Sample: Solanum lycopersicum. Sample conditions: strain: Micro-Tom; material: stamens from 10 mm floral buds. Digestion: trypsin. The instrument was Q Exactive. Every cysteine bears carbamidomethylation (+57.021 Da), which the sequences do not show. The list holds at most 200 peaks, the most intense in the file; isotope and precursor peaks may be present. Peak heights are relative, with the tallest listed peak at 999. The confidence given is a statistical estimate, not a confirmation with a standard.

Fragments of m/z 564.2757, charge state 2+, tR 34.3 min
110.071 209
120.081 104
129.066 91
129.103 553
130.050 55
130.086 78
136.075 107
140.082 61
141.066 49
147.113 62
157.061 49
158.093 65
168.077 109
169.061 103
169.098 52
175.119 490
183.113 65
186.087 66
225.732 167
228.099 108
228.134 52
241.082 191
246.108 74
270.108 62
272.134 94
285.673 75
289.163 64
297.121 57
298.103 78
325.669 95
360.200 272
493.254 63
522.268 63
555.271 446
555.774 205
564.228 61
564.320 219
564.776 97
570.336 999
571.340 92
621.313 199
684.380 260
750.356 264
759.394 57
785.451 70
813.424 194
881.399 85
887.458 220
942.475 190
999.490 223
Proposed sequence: QGEENPLANR
Assignment confidence: 0.99
Modified residues: none; Chemical formula: C45H74N16O18; Protein match: Uncharacterized protein (LOC101265626, A0A3Q7FVS7); Observed mass: 1126.537 Da; Order taken from the database: P6-L7
Fragment ions: 158.09 = a2, 168.08 = b2-H2O, 169.06 = b2-NH3, 175.12 = y1, 186.09 = b2, 272.13 = y2-NH3, 285.67 = y5^2, 289.16 = y2, 297.12 = b3-H2O, 298.10 = b3-NH3, 360.20 = y3, 555.27 = precursor-H2O^2, 555.77 = precursor-H2O^2 iso1, 570.34 = y5, 571.34 = y5 iso1, 684.38 = y6, 813.42 = y7, 942.48 = y8, 999.49 = y9
Likely interfering peptide: SSAMEQGFNR, charge 2, m/z 563.75; its peaks: 246.11 = b3, 493.25 = y4, 621.31 = y5, 750.36 = y6, 881.40 = y7